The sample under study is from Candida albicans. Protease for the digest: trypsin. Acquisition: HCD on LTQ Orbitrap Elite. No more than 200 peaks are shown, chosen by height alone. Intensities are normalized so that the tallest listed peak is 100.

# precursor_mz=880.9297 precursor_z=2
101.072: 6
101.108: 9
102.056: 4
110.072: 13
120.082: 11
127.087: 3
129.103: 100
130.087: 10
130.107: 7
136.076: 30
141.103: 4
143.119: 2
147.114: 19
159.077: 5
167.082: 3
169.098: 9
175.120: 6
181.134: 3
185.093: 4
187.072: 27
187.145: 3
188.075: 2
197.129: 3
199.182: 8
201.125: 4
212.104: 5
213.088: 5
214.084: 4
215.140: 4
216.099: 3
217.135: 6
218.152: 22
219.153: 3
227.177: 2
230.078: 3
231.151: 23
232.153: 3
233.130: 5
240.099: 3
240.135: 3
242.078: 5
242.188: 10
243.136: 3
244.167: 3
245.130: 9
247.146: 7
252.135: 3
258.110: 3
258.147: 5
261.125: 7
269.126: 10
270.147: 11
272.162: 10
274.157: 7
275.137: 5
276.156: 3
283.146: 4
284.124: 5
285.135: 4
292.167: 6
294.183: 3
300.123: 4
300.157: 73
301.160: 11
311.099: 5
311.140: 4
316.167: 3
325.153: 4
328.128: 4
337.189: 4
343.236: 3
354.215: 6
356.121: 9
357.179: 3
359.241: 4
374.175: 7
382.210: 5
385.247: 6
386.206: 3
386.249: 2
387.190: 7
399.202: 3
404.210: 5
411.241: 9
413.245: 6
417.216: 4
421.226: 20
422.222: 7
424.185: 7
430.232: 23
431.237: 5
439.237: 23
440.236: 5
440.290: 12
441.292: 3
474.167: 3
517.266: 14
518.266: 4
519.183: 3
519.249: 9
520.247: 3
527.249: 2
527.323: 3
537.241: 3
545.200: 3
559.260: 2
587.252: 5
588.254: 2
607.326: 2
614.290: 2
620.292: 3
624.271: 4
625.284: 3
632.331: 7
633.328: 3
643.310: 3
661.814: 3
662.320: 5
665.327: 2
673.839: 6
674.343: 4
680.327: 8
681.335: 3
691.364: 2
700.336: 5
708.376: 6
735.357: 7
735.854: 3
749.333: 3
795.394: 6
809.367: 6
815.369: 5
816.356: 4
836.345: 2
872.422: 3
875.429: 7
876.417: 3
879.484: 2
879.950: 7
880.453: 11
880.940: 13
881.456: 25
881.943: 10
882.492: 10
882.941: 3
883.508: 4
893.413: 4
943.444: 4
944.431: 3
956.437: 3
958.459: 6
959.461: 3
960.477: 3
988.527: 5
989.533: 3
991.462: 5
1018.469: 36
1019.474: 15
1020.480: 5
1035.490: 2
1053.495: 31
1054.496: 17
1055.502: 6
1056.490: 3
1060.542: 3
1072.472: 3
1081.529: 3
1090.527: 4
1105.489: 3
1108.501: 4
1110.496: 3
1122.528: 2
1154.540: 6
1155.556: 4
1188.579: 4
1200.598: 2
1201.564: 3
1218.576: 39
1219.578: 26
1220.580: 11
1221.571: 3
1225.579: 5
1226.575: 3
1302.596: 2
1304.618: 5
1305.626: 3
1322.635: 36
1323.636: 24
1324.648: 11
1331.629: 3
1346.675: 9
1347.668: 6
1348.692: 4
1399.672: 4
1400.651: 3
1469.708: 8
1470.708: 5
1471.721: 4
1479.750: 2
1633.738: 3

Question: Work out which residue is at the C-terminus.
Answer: That is lysine (K).

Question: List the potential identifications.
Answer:
  KYFPATPFEYSPDAK, probability 90%

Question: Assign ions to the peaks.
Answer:
101.108 a1
102.056 E immonium
120.082 F immonium
129.103 y1-18
130.087 y1-17
130.107 y1-18 M+1
136.076 Y immonium
147.114 y1
201.125 y2-17
218.152 y2
219.153 y2 M+1
252.135 int PAT-18
270.147 int PAT
274.157 b2-18
275.137 b2-17
284.124 int PDA
292.167 b2
300.123 int SPD
316.167 int FPA
374.175 int PFE
411.241 a3
417.216 int FPAT
421.226 b3-18
430.232 y4
431.237 y4 M+1
439.237 b3
440.236 b3 M+1
517.266 y5
518.266 y5 M+1
527.249 y9^2
537.241 int PFEY
607.326 b5
614.290 b10-17^2
624.271 int PFEYS
643.310 int PATPFE
661.814 y12^2
662.320 y6-18
680.327 y6
681.335 y6 M+1
708.376 b6
735.357 y13^2
735.854 y13^2 M+1
809.367 y7
872.422 precursor-17^2
880.940 precursor^2
956.437 y8
1035.490 y9-18
1053.495 y9
1054.496 y9 M+1
1055.502 y9 M+2
1154.540 y10
1225.579 y11
1226.575 y11 M+1
1304.618 y12-18
1305.626 y12-18 M+1
1322.635 y12
1323.636 y12 M+1
1324.648 y12 M+2
1331.629 b11
1469.708 y13
1470.708 y13 M+1
1471.721 y13 M+2
Probable second peptide in the scan: GELIKPYYYLDQEK [z=2] - b2 187.072, y2 276.156, b3 300.157, b4 413.245, y5 632.331, y6 795.394, y7 958.459, y9 1218.576, y10 1346.675